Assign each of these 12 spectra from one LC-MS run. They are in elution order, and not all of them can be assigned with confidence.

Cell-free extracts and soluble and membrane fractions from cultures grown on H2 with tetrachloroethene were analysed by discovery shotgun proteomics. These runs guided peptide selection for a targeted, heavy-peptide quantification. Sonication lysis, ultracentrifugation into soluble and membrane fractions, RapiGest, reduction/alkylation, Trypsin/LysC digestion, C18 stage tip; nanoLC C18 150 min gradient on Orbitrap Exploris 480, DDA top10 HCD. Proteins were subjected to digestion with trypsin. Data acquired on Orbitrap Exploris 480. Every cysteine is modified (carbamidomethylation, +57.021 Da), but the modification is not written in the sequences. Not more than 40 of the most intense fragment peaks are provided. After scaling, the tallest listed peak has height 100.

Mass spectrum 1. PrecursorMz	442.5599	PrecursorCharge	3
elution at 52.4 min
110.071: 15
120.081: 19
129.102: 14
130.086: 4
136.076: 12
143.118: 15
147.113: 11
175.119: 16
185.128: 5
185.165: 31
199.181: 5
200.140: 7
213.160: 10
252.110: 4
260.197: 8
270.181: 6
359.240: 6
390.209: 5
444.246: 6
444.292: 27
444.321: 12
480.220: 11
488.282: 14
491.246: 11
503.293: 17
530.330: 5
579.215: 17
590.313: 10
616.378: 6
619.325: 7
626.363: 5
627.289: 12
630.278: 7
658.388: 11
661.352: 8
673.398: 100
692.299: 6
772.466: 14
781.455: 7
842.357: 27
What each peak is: 842.357 [y7], 175.119 [y1], 110.071 [H immonium], 143.118 [a2], 630.278 [y5]
Rank 1: GILSLPDHCSAR (prob. 55%); else something unlisted (prob. 45%)

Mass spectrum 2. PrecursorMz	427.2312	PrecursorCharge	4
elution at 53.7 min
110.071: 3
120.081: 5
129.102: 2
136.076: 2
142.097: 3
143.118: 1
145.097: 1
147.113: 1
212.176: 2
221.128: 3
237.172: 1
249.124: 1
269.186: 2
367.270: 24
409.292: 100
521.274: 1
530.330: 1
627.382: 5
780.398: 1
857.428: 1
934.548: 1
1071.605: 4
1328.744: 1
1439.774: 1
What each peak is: 120.081 [F immonium], 627.382 [y5], 1071.605 [y9], 221.128 [a2], 110.071 [H immonium], 249.124 [b2], 934.548 [y8], 1439.774 [y13-H2O], 1328.744 [y12], 530.330 [y4]
Rank 1: TFETGVHGLHPEIIR (prob. 90%)
Elemental formula: C77H120N22O22 | Order not fixed by the main ion series: T1-F2, T4-V6, G8-H10, E12-R15

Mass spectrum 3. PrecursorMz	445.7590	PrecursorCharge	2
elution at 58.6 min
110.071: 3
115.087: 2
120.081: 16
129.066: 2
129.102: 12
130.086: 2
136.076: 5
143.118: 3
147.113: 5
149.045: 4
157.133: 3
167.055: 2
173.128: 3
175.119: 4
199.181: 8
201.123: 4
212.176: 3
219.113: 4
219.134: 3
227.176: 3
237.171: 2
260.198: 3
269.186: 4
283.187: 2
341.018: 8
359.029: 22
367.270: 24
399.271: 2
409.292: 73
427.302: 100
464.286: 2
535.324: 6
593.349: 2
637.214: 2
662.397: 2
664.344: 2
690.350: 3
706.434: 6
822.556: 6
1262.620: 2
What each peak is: 120.081 [F immonium], 129.102 [y1-H2O], 535.324 [y5], 147.113 [y1], 260.198 [y2], 130.086 [y1-NH3], 129.066 [b2], 464.286 [y4]
Rank 1: GANIAGFLK (prob. 90%)
Elemental formula: C41H67N11O11 | Order not fixed by the main ion series: G1-A2, N3-I4, G6-F7

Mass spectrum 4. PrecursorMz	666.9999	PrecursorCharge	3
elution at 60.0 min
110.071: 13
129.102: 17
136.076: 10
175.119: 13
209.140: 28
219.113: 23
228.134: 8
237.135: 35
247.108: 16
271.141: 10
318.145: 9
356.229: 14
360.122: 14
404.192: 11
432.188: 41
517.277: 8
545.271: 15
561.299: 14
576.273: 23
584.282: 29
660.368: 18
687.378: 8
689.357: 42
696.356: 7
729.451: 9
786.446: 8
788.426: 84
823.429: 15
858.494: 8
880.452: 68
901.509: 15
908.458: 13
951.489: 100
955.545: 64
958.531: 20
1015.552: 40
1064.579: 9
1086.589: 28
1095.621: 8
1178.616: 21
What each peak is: 955.545 [y8], 237.135 [b2], 584.282 [b5], 209.140 [a2], 129.102 [y1-H2O], 360.122 [internal-PM[+15.9949]D], 110.071 [H immonium], 136.076 [Y immonium], 729.451 [y6], 858.494 [y7], 696.356 [internal-PELEQV]
Rank 1: HVPSYPM[+15.9949]DTPELEQVLK (prob. 90%)
Elemental formula: C89H139N21O29S | Order not fixed by the main ion series: H1-V2, P3-Y5, P6-T9, L12-K17

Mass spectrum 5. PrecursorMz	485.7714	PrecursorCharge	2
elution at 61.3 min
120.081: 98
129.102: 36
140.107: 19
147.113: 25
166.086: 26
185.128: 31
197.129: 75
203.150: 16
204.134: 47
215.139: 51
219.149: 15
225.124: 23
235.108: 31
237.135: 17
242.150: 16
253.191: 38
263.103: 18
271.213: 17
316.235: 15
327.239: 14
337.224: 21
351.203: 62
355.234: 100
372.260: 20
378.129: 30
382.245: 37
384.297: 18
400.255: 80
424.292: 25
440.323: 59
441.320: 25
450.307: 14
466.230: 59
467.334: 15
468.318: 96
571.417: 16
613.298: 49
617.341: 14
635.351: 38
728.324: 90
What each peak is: 120.081 [F immonium], 635.351 [b6], 166.086 [y1], 237.135 [b2], 617.341 [b6-H2O]
Rank 1: HVPSTLVAF (prob. 60%); else something unlisted (prob. 40%)

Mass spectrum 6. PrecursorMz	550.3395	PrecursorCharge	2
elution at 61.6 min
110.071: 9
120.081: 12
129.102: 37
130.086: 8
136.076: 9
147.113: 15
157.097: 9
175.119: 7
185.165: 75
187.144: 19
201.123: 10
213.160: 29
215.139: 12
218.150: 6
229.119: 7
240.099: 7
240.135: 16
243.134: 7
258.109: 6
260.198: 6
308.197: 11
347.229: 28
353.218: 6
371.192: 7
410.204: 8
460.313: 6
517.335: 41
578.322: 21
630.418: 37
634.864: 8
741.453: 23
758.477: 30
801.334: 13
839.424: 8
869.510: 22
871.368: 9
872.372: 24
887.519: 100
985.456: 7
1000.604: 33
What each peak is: 887.519 [y8], 185.165 [a2], 517.335 [y5], 630.418 [y6], 129.102 [y1-H2O], 1000.604 [y9], 758.477 [y7], 213.160 [b2], 347.229 [y3], 741.453 [y7-NH3], 869.510 [y8-H2O], 147.113 [y1], 215.139 [internal-LE-CO], 201.123 [internal-IS], 130.086 [y1-NH3], 243.134 [internal-LE], 371.192 [internal-LEQ], 240.099 [internal-EQ-H2O], 260.198 [y2], 258.109 [internal-EQ], 460.313 [y4]
Rank 1: VLEQLGISLK (prob. 99%)
Elemental formula: C50H90N12O15 | Order not fixed by the main ion series: none

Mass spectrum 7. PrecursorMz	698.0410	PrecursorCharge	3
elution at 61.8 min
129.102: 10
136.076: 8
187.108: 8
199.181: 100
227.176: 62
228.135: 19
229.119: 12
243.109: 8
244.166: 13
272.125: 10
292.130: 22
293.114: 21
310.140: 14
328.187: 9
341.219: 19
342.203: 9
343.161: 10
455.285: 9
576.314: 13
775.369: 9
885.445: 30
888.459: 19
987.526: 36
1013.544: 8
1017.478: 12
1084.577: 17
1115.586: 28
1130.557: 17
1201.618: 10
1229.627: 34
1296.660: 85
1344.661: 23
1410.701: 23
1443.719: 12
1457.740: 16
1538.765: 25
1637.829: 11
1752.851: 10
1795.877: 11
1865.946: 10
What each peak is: 199.181 [a2], 1296.660 [y11], 227.176 [b2], 885.445 [y7], 1538.765 [y14], 1410.701 [y12], 292.130 [y2-H2O], 293.114 [y2-NH3], 228.135 [internal-VQ], 341.219 [internal-LVQ], 1084.577 [y9], 310.140 [y2], 576.314 [internal-PEHLV], 229.119 [internal-LD], 1637.829 [y15], 1752.851 [y16], 1865.946 [y17], 272.125 [internal-DVG], 343.161 [internal-DVGA], 342.203 [internal-LLD], 455.285 [b4], 328.187 [internal-LDV], 136.076 [Y immonium], 243.109 [internal-GAN], 1013.544 [y8]
Rank 1: LLLDVGANPDAKPEHLVQY (prob. 99%)
Elemental formula: C95H150N24O29 | Order not fixed by the main ion series: G6-A7, P9-D10, P13-V17, Q18-Y19

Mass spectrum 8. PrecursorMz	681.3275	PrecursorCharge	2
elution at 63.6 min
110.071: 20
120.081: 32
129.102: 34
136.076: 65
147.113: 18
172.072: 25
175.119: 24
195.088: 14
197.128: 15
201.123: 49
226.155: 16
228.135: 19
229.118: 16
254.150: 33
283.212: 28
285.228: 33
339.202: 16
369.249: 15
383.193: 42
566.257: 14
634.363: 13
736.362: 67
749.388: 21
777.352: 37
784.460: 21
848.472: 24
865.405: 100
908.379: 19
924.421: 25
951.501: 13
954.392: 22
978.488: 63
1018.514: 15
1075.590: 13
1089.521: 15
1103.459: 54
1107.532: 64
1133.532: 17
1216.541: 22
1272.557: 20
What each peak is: 201.123 [a2], 1133.532 [y10], 229.118 [b2], 1018.514 [y9]
Rank 1: DLDQELESLGKD (prob. 30%); else LDGWLIQDNCK (prob. 10%); else something unlisted (prob. 60%)
The fragments do not clearly separate these candidates.

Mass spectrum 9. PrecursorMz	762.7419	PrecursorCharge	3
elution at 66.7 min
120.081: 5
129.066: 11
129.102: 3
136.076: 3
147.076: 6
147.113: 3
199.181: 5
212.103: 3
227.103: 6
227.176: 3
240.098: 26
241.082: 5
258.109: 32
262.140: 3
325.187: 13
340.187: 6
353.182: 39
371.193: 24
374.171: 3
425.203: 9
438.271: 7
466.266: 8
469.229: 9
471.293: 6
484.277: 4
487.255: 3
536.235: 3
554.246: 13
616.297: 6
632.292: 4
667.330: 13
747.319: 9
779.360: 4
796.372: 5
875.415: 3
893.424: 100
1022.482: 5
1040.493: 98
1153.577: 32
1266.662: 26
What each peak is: none
Rank 1: not identified

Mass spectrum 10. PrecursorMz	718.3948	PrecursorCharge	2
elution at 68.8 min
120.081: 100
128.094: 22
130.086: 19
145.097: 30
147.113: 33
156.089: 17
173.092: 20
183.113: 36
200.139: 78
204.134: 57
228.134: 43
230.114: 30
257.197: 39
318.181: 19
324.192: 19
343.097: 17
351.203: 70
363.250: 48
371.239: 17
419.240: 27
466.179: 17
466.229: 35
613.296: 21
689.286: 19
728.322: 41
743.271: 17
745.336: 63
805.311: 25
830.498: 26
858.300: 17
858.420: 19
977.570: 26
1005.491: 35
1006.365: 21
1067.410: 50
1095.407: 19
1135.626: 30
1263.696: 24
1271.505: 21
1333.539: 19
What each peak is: 120.081 [F immonium], 147.113 [y1], 145.097 [a2], 230.114 [b3], 977.570 [y8], 830.498 [y7], 1263.696 [y12], 173.092 [b2], 130.086 [y1-NH3]
Rank 1: TAGAGTFLNELITK (prob. 90%)
Elemental formula: C64H106N16O21 | Order not fixed by the main ion series: T1-A2, A4-T6, L8-T13

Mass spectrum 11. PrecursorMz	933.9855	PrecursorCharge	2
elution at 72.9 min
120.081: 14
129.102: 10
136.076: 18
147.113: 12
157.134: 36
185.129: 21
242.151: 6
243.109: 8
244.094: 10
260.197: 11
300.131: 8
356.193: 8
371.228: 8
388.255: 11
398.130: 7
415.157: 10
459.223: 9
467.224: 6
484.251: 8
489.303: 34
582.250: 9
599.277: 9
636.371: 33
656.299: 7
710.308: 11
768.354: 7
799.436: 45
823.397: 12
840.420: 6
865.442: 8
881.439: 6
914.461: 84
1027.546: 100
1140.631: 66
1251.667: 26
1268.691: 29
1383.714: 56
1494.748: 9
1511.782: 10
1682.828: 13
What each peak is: 1027.546 [y8], 914.461 [y7], 1140.631 [y9], 1383.714 [y11], 799.436 [y6], 157.134 [a2], 489.303 [y4], 636.371 [y5], 1268.691 [y10], 1251.667 [y10-NH3], 185.129 [b2], 136.076 [Y immonium], 120.081 [F immonium], 1682.828 [y14], 147.113 [y1], 823.397 [b8-NH3], 388.255 [y3], 710.308 [b7-NH3], 260.197 [y2], 244.094 [internal-QD], 129.102 [y1-H2O], 415.157 [internal-GNQD], 1511.782 [y12], 1494.748 [y12-NH3], 582.250 [b6-NH3], 599.277 [b6], 371.228 [y3-NH3], 243.109 [internal-NQ], 356.193 [b4], 300.131 [internal-GNQ], 484.251 [b5], 467.224 [b5-NH3], 242.151 [b3], 840.420 [b8]
Rank 1: AIGNQDQLLDYFTQLK (prob. 99%)
Elemental formula: C84H131N21O27 | Order not fixed by the main ion series: A1-I2

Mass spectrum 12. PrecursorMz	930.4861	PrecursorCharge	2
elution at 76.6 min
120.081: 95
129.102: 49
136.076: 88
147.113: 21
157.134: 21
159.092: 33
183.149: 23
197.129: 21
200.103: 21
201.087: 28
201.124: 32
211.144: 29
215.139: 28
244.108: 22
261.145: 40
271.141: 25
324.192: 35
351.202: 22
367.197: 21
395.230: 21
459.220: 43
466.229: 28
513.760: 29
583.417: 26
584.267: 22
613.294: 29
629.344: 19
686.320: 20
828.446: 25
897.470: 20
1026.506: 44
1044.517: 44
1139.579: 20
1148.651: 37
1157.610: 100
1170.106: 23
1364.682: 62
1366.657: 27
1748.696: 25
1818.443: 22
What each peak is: 1157.610 [b11], 1044.517 [b10], 1026.506 [b10-H2O], 261.145 [y2], 271.141 [b3], 828.446 [b8], 200.103 [b2], 367.197 [b4-NH3], 1139.579 [b11-H2O], 897.470 [b9-H2O]
Rank 1: QAAITTEISEIVGGASALE (prob. 90%)
Elemental formula: C79H134N20O31 | Order not fixed by the main ion series: Q1-A2, I4-I8, S9-E10, V12-A17, L18-E19